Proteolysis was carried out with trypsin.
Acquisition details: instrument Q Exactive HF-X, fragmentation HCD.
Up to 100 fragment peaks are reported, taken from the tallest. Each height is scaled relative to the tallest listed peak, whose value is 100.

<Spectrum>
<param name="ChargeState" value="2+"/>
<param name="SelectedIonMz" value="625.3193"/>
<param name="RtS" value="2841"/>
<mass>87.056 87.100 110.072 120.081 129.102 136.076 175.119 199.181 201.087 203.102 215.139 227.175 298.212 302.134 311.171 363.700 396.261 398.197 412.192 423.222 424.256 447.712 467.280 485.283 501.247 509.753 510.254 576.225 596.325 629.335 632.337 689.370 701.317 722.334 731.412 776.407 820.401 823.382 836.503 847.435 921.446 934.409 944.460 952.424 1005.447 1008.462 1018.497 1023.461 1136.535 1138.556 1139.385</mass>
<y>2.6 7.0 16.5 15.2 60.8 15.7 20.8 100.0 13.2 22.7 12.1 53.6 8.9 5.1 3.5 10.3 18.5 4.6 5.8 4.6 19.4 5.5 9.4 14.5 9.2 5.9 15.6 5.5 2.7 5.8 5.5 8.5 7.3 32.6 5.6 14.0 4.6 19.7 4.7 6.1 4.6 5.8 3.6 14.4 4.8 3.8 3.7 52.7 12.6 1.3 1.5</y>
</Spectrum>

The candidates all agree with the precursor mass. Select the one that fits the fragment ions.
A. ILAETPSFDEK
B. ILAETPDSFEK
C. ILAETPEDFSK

Choice B, ILAETPDSFEK. For the b and y ions, the match counts are 8 for A, 10 for B and 8 for C.

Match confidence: almost certain, 99%
What each peak is:
120.081,Imm-F
129.102,y1-H2O
199.181,a2
201.087,int AE
227.175,b2
298.212,b3
302.134,int AET
412.192,y7²⁺
423.222,y3
510.254,y4
576.225,int PDSFE
722.334,y6
823.382,y7
934.409,y8-H2O
952.424,y8
1005.447,y9-H2O
1023.461,y9
1136.535,y10